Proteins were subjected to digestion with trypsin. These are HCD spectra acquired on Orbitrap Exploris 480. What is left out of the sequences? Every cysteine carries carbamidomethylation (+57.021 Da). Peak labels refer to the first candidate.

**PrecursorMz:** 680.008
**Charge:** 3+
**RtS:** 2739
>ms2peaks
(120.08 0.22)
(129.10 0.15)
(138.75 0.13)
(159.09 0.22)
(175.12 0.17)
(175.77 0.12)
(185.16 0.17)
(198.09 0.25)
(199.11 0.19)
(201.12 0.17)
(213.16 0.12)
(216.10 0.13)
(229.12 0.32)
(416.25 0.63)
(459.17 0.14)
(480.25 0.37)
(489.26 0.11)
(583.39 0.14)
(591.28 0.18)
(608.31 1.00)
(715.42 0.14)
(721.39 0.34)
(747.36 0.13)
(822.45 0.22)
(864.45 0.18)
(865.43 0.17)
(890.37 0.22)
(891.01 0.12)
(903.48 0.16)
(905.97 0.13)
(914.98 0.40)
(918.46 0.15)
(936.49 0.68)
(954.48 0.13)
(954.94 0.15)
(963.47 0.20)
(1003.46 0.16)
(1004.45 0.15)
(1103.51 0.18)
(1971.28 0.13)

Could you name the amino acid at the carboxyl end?
R, that is, arginine.

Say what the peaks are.
120.08 imm. F, 175.12 y_1, 185.16 int LV-CO, 198.09 int NT-H2O, 201.12 a_2, 213.16 int LV, 216.10 int NT, 229.12 b_2, 459.17 b_4, 480.25 y_4, 591.28 y_5-NH3, 608.31 y_5, 721.39 y_6, 822.45 y_7, 890.37 b_8, 936.49 y_8, 1003.46 b_9

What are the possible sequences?
IDDDTKSDLVNTLQGTFR, 99%

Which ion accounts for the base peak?
m/z 608.31 is identified as y_5, representing the last 5 residues (QGTFR), charge 1+.

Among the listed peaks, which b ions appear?
b2, b4, b8 and b9.

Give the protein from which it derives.
Condensin-2 complex subunit hcp-6 (hcp-6, Q95Y84), residues 844 to 861.

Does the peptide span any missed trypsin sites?
1; cleavage was missed after K6.